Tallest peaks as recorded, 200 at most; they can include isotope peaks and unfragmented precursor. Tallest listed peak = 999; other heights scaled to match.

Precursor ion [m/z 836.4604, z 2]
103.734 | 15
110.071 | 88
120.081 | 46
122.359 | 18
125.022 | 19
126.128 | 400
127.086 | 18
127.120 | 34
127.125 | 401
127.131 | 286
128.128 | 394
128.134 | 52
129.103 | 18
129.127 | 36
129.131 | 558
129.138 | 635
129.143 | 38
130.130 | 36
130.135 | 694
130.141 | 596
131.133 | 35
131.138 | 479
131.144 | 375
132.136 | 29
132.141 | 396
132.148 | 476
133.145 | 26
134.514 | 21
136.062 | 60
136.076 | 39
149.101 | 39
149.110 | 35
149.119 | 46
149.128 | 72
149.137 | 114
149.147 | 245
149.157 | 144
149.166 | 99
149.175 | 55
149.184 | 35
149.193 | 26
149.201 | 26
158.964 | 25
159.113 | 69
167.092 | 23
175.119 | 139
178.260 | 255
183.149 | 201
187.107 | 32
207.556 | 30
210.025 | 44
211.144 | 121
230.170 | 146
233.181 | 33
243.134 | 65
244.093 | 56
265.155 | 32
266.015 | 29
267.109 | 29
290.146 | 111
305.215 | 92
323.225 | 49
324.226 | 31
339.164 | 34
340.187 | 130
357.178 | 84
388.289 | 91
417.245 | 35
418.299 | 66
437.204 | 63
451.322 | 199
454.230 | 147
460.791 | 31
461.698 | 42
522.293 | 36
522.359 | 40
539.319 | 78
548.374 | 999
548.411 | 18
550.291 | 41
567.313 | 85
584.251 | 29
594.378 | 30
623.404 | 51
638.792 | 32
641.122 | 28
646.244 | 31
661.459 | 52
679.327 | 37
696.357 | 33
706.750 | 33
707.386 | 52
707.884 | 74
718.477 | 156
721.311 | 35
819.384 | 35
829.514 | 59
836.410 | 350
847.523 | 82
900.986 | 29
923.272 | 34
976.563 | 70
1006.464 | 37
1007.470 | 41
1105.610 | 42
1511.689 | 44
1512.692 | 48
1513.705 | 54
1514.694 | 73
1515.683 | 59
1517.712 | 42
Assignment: PLENLEEEGLPK[TMTpro]
Estimated probability: 99%
Alternative assignments: none close
Elemental formula: C68[13C]7H123N15[15N]2O25
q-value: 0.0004
Protein: 26S proteasome non-ATPase regulatory subunit 6 (Psmd6, Q99JI4)
Precursor neutral mass: 1670.906 Da
Order not shown by the fragments: P1-L2
Peak labels: reporter ion = 126.128; reporter ion = 127.120; reporter ion = 127.125; reporter ion = 127.131; reporter ion = 128.128; reporter ion = 128.134; reporter ion = 129.127; reporter ion = 129.131; reporter ion = 129.138; reporter ion = 129.143; reporter ion = 130.130; reporter ion = 130.135; reporter ion = 130.141; reporter ion = 131.133; reporter ion = 131.138; reporter ion = 131.144; reporter ion = 132.136; reporter ion = 132.141; reporter ion = 132.148; reporter ion = 133.145; a2 = 183.149; b2 = 211.144; whole tag = 305.215; internal LEN-H2O = 339.164; b3 = 340.187; internal LEN = 357.178; b4-NH3 = 437.204; y1 = 451.322; b4 = 454.230; a5 = 539.319; y2 = 548.374; b5-NH3 = 550.291; b5 = 567.313; y3 = 661.459; b6-NH3 = 679.327; b6 = 696.357; y4 = 718.477; y5-H2O = 829.514; y5 = 847.523; y6 = 976.563; y7 = 1105.610

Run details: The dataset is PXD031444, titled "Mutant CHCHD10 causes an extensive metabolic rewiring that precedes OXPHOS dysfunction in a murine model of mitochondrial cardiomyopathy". The specimen is from Mus musculus. Conditions of this sample: material: heart. Digestion was done with trypsin. Peptides were fragmented with HCD and the spectra were recorded on Orbitrap Fusion Lumos.